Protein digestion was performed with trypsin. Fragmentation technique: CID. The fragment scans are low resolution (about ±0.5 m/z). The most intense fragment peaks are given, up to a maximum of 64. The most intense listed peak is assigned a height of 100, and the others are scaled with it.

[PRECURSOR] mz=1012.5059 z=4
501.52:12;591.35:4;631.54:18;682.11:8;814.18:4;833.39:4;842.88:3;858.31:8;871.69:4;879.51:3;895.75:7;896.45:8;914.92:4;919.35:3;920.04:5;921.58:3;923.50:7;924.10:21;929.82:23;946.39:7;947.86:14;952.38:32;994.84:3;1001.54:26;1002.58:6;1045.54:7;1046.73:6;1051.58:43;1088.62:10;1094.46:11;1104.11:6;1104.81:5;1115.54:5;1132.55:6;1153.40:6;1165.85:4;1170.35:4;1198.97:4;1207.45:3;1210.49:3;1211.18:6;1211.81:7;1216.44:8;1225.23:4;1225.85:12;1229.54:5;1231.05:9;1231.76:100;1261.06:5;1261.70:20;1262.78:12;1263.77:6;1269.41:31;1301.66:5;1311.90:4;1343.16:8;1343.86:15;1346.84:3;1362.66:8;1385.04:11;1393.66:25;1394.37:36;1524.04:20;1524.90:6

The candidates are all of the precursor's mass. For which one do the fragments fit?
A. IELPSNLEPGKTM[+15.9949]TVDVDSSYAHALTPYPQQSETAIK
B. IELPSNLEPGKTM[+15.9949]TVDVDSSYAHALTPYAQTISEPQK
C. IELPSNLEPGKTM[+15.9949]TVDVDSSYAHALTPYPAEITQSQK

The answer is C, IELPSNLEPGKTM[+15.9949]TVDVDSSYAHALTPYPAEITQSQK.

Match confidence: secure
Fragment assignments: y5 (591.35), y7 (833.39), y9 (1001.54), y9++ (501.52), y11 (1261.70), y12 (1362.66), y12++ (682.11), y20++ (1104.11), y22++ (1211.18), y29+++ (1051.58), y30+++ (1094.46), y34+++ (1231.76), y35+++ (1269.41), b8 (896.45), b15++ (814.18), b16++ (871.69), b24+++ (858.31), b25++ (1343.16), b26++ (1393.66), b26+++ (929.82), b28++ (1524.04), b8-NH3 (879.51), y11++ or b12-H2O++ (631.54), y25++ or b26-H2O++ (1385.04), y9 13C (1002.58), y11 13C (1262.78)